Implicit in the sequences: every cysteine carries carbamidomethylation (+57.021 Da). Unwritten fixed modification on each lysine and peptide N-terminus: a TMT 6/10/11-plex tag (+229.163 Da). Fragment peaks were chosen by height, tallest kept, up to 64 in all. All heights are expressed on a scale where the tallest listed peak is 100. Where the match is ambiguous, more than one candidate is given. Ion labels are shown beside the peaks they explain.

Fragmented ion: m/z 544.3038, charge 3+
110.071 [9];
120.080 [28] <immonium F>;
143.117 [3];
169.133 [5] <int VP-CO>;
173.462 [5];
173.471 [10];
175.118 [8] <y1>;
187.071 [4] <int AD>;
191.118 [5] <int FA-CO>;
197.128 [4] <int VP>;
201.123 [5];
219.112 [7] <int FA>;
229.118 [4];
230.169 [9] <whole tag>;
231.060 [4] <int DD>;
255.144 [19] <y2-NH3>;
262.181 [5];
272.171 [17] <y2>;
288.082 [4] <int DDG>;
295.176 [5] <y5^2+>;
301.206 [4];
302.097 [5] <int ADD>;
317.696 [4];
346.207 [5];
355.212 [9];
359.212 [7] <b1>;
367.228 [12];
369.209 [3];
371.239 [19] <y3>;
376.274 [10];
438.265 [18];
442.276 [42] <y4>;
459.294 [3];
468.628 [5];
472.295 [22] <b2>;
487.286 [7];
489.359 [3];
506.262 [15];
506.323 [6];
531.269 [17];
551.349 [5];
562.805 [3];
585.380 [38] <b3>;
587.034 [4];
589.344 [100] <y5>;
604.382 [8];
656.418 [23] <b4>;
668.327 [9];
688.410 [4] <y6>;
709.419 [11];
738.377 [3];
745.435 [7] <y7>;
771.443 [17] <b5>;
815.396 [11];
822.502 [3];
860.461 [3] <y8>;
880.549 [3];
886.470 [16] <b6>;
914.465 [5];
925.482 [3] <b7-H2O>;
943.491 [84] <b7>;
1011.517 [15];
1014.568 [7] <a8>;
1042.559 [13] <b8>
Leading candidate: ELLADDGVFAVPR (confidence 0.99)
Elemental formula: C71[13C]4H120N17[15N]O22; Theoretical neutral mass: 1629.8929 Da; Bonds covered: 12 of 12; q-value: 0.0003; From protein: ABC1 atypical kinase-like domain-containing protein (CTHT_0067700, G0SGV4); Location: 598-610; Protein's organism: Chaetomium thermophilum; Residues the ladder does not order: none

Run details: Sample from Thermochaetoides thermophila. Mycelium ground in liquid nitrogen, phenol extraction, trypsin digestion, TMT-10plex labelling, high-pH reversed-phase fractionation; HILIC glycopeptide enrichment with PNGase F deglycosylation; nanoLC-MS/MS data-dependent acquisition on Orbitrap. The protease used was trypsin. Tandem mass spectra were obtained on Q Exactive Plus by means of HCD fragmentation.